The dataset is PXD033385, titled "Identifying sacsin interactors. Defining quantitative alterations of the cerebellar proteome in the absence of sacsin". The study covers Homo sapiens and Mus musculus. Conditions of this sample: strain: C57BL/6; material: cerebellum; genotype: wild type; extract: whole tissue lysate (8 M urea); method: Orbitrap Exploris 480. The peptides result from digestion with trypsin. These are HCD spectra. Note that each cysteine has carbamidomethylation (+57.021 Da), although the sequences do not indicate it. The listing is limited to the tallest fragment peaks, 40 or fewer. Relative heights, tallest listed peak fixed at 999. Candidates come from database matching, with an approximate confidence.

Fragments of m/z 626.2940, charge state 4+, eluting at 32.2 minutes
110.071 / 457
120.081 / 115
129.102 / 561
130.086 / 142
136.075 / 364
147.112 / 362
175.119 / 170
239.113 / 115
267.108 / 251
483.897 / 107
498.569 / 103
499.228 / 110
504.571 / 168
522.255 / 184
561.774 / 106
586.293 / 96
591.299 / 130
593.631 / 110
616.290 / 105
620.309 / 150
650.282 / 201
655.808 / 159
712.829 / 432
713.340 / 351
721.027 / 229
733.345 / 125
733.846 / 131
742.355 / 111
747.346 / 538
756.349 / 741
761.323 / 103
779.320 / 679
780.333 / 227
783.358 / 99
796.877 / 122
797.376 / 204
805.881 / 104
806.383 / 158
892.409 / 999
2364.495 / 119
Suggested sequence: HELKN[+0.9840]RDVEMGNSVIEENEMK (fairly high)
Chemical formula: C102H168N30O39S2; Explained intensity: 70%; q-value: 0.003; Neutral mass: 2501.147 Da; Residues whose order the peaks leave open: H1-E2, L3-E9, M10-G11, E17-E19
What each peak is: 110.071 is imm. H, 129.102 is y1-H2O, 130.086 is y1-NH3, 147.112 is y1, 239.113 is a2, 267.108 is b2, 504.571 is b13 3+, 561.774 is b9 2+, 616.290 is y11-H2O 2+, 650.282 is y5, 655.808 is b11 2+, 712.829 is b12 2+, 742.355 is b19 3+, 747.346 is b13-H2O 2+, 756.349 is b13 2+, 761.323 is y6-H2O, 779.320 is y6, 796.877 is b14-H2O 2+, 797.376 is b14-NH3 2+, 805.881 is b14 2+, 806.383 is b14 2+ iso1, 892.409 is y7